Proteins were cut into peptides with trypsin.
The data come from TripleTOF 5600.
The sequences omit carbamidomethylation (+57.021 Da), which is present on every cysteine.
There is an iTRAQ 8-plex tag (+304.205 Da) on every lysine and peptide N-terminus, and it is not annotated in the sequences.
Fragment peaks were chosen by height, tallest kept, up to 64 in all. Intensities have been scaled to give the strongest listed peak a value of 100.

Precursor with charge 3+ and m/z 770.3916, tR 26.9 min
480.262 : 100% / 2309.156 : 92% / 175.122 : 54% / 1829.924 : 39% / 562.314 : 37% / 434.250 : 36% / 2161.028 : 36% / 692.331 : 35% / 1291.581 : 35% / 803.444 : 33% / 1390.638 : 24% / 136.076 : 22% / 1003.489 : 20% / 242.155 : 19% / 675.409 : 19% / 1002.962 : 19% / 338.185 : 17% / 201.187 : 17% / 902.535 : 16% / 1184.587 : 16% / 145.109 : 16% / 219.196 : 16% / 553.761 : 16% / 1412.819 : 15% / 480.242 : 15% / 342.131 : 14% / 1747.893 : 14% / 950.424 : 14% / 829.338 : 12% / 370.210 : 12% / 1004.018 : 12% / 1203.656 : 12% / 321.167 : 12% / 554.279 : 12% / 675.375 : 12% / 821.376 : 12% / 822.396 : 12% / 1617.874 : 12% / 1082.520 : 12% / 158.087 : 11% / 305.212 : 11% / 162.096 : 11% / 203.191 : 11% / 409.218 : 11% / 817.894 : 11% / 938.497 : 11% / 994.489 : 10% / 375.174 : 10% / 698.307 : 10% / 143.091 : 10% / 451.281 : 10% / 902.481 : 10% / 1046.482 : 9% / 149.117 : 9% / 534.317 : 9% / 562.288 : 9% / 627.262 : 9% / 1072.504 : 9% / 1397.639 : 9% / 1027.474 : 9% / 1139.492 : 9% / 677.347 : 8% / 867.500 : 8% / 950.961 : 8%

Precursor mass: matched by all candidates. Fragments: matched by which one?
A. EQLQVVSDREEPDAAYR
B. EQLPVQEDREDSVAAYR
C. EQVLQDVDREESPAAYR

A
Matched ions (b and y): 17 for A, 11 for B and 9 for C.

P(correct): 0.99
Peak labels: 175.122 (y1), 338.185 (y2), 409.218 (y3), 480.262 (y4), 692.331 (y6), 821.376 (y7), 950.424 (y8), 553.761 (y9(2+)), 817.894 (y14(2+)), 1747.893 (y15), 434.250 (b1), 562.314 (b2), 675.409 (b3), 803.444 (b4), 902.535 (b5), 1203.656 (b8), 1829.924 (b13), 1390.638 (y12-NH3), 534.317 (a2), 342.131 (int. EPD), 370.210 (int. QLQ), 136.076 (imm Y), 305.212 (tag ion)